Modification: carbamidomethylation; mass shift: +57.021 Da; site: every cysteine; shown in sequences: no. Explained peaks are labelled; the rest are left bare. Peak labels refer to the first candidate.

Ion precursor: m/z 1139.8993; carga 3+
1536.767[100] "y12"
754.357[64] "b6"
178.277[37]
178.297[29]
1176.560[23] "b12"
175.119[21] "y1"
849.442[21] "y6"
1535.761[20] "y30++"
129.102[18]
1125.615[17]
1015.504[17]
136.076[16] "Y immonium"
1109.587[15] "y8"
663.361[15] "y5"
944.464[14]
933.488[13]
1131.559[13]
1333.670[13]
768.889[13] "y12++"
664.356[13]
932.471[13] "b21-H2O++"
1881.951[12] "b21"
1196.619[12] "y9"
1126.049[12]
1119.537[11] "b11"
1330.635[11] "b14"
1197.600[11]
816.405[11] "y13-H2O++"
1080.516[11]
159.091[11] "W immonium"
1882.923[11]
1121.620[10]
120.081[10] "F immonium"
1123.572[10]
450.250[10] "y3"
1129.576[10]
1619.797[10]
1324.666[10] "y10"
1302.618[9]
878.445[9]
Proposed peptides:
  [+42.0106]-AAYSYRPGPGGGPGPAAGAALPDQSFLWNVFQR [0.90]
Modifications: acetylation on the N-terminus
Elemental formula: C157H225N43O44
Calculated mass: 3416.6691 Da
Intensity explained: 59%
Bonds covered: 13 of 32
From protein: Programmed cell death protein 6 (Pdcd6, P12815)
Position in protein: 2-34
Protein's organism: Mus musculus
Order not fixed by the main ion series: A1-Y3, S4-R6, P7-G11, P13-G14, P15-L21, P22-D23, F26-L27, N29-V30, F31-Q32

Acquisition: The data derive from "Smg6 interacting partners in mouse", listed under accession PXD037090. The sample was prepared from Mus musculus. Conditions of this sample: material: chromatoid body from testis; genotype: control (Smg6 floxed, Ngn3-Cre negative); extract: DDX4 immunoprecipitation (chromatoid body isolation). Enzymatic digestion was performed using trypsin. Acquired on LTQ Orbitrap Elite with HCD.